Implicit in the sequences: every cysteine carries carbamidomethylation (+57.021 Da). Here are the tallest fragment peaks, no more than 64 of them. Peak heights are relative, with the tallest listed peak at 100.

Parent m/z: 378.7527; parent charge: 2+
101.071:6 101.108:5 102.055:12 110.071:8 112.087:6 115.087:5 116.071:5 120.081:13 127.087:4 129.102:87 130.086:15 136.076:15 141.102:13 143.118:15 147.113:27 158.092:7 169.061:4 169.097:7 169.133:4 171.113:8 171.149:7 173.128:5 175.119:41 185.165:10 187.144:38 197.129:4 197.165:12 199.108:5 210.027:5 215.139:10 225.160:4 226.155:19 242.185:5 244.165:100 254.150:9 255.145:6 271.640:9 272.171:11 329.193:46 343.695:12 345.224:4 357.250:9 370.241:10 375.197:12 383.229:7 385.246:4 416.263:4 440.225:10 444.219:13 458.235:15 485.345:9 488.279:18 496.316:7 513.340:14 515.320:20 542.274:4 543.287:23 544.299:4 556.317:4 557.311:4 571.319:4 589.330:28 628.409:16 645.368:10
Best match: KLTGIPK - 98%
PTMs: none
Molecular formula: C35H65N9O9
Monoisotopic mass: 755.4905 Da
Precursor error: +0.4 ppm
Bonds covered: 5 of 6
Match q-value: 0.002
Organism: Homo sapiens
Neutral mass: 755.491 Da
Stretches of unproven order: T3-G4
Peak annotations: 101.11 = a1; 129.10 = y1-H2O; 130.09 = y1-NH3; 147.11 = y1; 225.16 = b2-NH3; 226.16 = y2-H2O; 242.19 = b2; 244.17 = y2; 357.25 = y3; 370.24 = parent-NH3(2+); 383.23 = b4-NH3; 385.25 = internal LTGI; 485.35 = a5; 496.32 = b5-NH3; 513.34 = b5; 515.32 = y5; 628.41 = y6

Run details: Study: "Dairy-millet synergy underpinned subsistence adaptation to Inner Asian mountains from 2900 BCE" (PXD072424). Organism: Homo sapiens. Conditions of this sample: material: dental calculus; extract: EDTA demineralization, FASP tryptic digest. The digestion used trypsin. The experiment used Q Exactive HF as its mass spectrometer.